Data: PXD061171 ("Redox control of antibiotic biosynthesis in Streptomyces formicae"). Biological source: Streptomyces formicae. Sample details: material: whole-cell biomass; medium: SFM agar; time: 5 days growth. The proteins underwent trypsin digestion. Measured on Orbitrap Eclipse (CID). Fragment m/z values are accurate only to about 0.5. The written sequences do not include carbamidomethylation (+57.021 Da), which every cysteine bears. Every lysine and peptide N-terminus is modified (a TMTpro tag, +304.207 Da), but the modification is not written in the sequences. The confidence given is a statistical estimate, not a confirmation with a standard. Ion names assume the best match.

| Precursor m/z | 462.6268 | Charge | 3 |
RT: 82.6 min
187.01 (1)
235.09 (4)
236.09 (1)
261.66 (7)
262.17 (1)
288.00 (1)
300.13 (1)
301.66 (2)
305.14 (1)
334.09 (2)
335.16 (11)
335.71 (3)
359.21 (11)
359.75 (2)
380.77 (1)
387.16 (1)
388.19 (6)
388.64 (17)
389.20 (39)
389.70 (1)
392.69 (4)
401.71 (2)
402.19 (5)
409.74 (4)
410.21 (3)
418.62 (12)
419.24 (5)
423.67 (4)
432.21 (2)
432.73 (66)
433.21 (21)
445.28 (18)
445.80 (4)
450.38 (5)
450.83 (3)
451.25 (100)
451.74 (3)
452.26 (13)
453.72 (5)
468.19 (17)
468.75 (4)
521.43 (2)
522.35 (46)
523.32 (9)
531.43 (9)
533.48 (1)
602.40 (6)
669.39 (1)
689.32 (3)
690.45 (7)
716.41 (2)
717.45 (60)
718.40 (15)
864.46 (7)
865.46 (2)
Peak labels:
451.25 y1 +K
522.35 y2 +A
261.66 y2++
335.16 y3++ +F
392.69 y4++ +D
531.43 b2 +LI
602.40 b3 +A
717.45 b4 +D
359.21 b4++
864.46 b5 +F
432.73 b5++
468.19 b6++ +A
419.24 y5-H2O++
523.32 y2 isotope
718.40 b4 isotope
865.46 b5 isotope
What it could be:
1. LIADFAK (prob. 99%)
Elemental formula: C53[13C]14H110N10[15N]4O16
Monoisotopic mass: 1384.8575 Da
Mass error: +0.7 ppm
Bond coverage: 5 of 6
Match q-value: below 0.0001
Taxon: Streptomyces formicae
Observed mass: 1384.859 Da